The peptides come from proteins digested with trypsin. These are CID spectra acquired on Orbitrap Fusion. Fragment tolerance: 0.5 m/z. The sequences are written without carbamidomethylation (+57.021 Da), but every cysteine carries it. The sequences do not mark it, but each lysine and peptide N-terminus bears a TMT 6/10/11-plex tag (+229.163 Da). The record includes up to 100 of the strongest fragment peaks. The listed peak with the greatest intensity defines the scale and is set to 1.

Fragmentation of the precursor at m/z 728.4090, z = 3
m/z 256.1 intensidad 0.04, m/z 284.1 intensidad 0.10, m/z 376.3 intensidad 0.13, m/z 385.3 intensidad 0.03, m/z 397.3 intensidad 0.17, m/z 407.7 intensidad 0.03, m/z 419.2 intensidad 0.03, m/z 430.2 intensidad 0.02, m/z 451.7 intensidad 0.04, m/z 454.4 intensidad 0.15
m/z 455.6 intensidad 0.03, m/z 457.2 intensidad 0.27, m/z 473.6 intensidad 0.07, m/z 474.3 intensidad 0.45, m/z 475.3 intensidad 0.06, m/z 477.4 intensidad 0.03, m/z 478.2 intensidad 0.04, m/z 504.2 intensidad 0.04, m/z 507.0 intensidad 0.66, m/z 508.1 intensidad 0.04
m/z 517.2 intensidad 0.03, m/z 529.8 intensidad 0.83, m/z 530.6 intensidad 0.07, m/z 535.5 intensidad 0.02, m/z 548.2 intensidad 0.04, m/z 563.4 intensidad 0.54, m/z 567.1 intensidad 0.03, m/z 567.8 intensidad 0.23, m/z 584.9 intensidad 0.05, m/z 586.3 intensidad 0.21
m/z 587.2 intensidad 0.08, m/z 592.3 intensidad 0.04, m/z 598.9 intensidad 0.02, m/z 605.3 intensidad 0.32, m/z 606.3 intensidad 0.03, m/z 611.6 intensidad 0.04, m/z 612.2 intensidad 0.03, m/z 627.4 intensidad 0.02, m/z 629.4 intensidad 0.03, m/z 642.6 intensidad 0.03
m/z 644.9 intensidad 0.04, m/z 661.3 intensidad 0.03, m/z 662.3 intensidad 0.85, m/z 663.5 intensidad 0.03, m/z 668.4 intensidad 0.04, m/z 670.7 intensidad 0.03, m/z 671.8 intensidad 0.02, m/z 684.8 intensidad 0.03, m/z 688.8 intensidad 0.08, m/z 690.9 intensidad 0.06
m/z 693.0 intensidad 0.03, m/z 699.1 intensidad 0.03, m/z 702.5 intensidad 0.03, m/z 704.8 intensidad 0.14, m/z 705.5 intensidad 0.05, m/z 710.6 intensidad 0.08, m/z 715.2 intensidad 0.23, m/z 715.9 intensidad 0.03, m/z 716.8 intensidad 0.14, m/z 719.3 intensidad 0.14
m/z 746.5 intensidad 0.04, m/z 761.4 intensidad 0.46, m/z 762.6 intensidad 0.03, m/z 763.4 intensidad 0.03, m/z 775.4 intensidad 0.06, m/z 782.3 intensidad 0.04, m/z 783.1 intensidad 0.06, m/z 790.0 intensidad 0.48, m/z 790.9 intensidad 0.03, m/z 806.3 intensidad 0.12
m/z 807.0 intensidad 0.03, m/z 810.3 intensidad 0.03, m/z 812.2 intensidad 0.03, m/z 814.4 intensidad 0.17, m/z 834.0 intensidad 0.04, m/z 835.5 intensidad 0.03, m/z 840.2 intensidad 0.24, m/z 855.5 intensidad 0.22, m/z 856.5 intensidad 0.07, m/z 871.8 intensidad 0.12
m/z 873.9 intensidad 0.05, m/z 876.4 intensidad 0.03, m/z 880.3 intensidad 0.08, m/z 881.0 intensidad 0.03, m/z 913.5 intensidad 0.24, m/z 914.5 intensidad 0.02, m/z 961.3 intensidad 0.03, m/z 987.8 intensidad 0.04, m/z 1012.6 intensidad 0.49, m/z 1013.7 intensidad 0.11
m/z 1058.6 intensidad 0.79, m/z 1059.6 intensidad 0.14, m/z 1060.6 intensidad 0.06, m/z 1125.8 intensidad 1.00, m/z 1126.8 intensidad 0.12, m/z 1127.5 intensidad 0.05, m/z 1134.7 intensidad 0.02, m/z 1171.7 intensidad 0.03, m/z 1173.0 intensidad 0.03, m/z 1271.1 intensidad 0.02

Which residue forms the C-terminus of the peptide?
Arginine, symbol R.

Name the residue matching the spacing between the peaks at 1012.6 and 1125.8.
The separation is 113.2, consistent with leucine or isoleucine (L/I) at residue mass 113.1.

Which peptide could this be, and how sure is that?
LEGIGDVVLPWLGMPTTR
Match confidence: near certain, 99%

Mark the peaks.
454.4	b2-H2O
457.2	y4-NH3 or b7²⁺
474.3	y4
475.3	y4 13C
507.0	b8²⁺
529.8	y9²⁺
563.4	b9²⁺
586.3	y10²⁺
605.3	y5
606.3	y5 13C
662.3	y6
663.5	y6 13C
704.8	b11²⁺
761.4	b12²⁺
775.4	y7
790.0	b13²⁺
814.4	b6
855.5	b14²⁺
913.5	b7
914.5	b7 13C
1012.6	b8
1013.7	b8 13C
1058.6	y9
1059.6	y9 13C
1125.8	b9
1126.8	b9 13C
1171.7	y10

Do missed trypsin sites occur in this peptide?
Missed cleavages: none.

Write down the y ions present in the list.
y4, y5, y6, y7, y9 and y10.

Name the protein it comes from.
Maltase 1 (PAPYR_929, A0ABQ8UY51), residues 258 to 275.